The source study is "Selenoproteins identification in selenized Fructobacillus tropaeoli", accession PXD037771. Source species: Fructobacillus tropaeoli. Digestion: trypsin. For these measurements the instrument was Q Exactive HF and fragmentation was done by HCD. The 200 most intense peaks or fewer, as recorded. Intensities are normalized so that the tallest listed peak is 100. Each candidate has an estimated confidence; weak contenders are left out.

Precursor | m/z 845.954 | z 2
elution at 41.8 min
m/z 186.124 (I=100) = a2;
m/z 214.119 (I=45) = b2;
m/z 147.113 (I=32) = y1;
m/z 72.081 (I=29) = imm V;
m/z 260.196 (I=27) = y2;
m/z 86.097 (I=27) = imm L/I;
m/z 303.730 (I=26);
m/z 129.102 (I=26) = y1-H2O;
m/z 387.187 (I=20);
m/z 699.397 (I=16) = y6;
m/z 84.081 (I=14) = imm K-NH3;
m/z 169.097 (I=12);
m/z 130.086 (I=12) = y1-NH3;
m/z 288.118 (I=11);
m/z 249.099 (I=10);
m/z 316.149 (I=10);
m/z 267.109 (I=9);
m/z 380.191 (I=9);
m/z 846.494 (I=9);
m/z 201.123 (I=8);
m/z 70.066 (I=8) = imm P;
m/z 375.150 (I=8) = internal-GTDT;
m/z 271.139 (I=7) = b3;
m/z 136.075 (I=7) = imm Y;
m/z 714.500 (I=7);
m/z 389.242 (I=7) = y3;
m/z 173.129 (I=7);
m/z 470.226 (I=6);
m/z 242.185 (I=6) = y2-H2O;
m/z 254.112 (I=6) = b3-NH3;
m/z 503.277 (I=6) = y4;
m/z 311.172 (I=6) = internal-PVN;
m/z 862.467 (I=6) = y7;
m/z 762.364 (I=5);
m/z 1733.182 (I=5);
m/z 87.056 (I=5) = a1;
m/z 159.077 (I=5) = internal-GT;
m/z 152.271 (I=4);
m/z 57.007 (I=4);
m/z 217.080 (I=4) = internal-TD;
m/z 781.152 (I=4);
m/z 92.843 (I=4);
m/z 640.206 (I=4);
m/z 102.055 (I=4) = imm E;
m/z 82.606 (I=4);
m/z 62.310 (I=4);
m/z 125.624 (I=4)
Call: NVGTDTIKYPVNELK
ID confidence: 99%
Modified residues: none | Molecular formula: C75H123N19O25 | Calculated mass: 1689.8938 Da | Backbone bonds with an ion: 8 of 14 | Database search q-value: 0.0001 | Order taken from the database: N1-V2, T4-K8, P10-V11